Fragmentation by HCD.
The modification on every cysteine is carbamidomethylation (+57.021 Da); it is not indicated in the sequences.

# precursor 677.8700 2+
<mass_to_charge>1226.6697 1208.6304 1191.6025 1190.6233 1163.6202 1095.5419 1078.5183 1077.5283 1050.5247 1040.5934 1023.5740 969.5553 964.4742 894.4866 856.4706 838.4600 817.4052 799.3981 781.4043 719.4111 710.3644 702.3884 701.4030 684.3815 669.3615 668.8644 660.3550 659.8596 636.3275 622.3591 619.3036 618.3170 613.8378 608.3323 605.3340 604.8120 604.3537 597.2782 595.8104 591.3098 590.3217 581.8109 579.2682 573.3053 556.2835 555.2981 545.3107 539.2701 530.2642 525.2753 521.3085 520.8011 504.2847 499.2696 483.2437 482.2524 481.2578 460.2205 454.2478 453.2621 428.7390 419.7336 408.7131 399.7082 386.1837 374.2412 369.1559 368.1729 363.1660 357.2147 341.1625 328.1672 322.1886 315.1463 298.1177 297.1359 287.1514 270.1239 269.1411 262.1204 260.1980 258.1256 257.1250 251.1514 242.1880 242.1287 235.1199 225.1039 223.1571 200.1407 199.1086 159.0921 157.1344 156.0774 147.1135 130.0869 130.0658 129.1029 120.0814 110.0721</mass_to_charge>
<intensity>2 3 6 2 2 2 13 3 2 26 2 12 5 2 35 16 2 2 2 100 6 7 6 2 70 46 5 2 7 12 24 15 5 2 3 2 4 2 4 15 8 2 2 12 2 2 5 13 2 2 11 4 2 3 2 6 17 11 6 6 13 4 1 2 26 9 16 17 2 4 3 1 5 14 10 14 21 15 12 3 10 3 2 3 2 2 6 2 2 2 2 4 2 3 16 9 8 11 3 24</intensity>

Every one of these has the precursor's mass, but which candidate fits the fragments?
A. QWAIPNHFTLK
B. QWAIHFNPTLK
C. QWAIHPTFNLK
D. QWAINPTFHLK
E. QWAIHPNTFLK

Option C, QWAIHPTFNLK.

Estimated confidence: 0.99
Explained peaks:
mz,ion
719.41,y6
669.36,precursor-NH3^2
668.86,precursor-H2O^2
856.47,y7
1040.59,y9
386.18,b3
619.30,b5-NH3
110.07,imm. H
287.15,a2
368.17,b3-H2O
481.26,b4-H2O
369.16,b3-NH3
147.11,y1
838.46,y7-H2O
618.32,b5-H2O
297.14,b2-H2O
315.15,b2
539.27,b9-H2O^2
1078.52,b9-NH3
428.74,y7^2
622.36,y5
969.56,y8
573.31,internal PTFNL
460.22,internal PTFN
129.10,y1-H2O
521.31,y4
298.12,b2-NH3
260.20,y2
130.09,y1-NH3
374.24,y3
702.39,y6-NH3
636.33,b5
482.25,b8-H2O^2
701.40,y6-H2O
1191.60,b10-NH3
235.12,internal HP
322.19,internal AIH
613.84,y10^2
964.47,b8-NH3
159.09,imm. W
520.80,y9^2
595.81,b10-H2O^2
604.35,y5-H2O
357.21,y3-NH3
419.73,y7-H2O^2
499.27,b4
251.15,internal IH
1077.53,b9-H2O
120.08,imm. F
258.13,internal WA
605.33,y5-NH3
262.12,internal FN
1208.63,b10
1095.54,b9
504.28,y4-NH3
608.33,a5
817.41,b7-NH3
199.11,internal PT
363.17,internal TFN
1023.57,y9-NH3
1190.62,b10-H2O
223.16,internal IH-CO
604.81,b10^2
1226.67,y10
242.19,y2-H2O
408.71,b7-H2O^2